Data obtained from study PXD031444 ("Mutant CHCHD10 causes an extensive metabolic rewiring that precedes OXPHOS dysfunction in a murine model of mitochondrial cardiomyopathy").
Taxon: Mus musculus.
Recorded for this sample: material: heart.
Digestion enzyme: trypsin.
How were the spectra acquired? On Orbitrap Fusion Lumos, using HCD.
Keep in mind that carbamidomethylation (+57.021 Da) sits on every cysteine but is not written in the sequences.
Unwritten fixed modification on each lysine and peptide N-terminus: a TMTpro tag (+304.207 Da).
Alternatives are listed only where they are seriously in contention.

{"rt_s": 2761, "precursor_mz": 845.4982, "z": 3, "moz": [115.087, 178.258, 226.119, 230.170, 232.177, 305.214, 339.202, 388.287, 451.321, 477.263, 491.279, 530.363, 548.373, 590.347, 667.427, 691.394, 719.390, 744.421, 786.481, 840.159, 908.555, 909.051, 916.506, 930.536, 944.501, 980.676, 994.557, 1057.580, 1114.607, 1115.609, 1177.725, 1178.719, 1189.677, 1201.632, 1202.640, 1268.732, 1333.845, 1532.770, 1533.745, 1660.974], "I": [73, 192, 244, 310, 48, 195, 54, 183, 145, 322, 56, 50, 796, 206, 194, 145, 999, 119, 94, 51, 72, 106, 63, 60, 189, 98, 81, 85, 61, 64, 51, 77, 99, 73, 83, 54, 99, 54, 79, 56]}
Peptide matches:
#1 GDLEPQLGSPQQKPK	very high, 99%
Modifications: only the fixed ones | Molecular formula: C94[13C]21H191N23[15N]6O33 | Theoretical neutral mass: 2533.4686 Da | Error: +1.7 ppm | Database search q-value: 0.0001 | Source protein: von Willebrand factor A domain-containing protein 8 (Vwa8, Q8CC88) | Position in protein: 1699-1713 | Order not shown by the fragments: G1-D2, P5-Q6, P10-Q12
Matched peaks:
226.119: int(PQ)
305.214: cleaved tag
339.202: int(PQL)
451.321: y1
477.263: b2
530.363: y2-H2O
548.373: y2
590.347: b3
667.427: y6 2+
691.394: a4
719.390: b4
786.481: int(PQQK)
908.555: y11 2+
909.051: y11 2+ isotope
916.506: a6
944.501: b6
980.676: y3
1057.580: b7
1114.607: b8
1115.609: b8 isotope
1201.632: b9
1202.640: b9 isotope
1333.845: y6